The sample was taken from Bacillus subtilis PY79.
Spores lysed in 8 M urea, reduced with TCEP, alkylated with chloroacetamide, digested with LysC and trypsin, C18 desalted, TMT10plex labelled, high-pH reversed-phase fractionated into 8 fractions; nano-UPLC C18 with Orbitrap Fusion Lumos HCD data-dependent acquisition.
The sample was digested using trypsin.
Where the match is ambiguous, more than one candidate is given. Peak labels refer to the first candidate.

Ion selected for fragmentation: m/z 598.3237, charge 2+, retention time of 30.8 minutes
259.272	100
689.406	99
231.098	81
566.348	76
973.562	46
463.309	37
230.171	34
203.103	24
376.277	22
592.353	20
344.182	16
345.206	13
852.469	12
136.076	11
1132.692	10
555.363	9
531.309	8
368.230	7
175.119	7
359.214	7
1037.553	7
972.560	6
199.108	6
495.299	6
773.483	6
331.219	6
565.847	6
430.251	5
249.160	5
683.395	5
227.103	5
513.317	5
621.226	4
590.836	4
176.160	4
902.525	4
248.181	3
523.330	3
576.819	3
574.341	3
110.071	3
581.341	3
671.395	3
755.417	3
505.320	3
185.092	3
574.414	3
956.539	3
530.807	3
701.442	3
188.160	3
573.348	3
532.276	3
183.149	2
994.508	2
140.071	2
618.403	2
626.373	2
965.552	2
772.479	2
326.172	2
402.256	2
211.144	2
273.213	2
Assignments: 136.076 [imm. Y], 199.108 [internal-PE-CO], 203.103 [a2], 227.103 [internal-PE], 230.171 [cleaved tag], 231.098 [b2], 326.172 [b3-H2O], 344.182 [b3], 345.206 [y4 2+], 376.277 [y1], 463.309 [y2], 574.341 [y3-H2O], 592.353 [y3], 671.395 [y4-H2O], 689.406 [y4], 852.469 [y5], 965.552 [y6]
Peptide call: TELYPESK[TMT6plex]
Match confidence: 99%
Formula: C51[13C]4H87N10[15N]O18
Precursor mass error: -0.6 ppm
Protein match: Quinol oxidase subunit 1 (qoxB, P34956)
Species: Bacillus subtilis
Precursor neutral mass: 1194.633 Da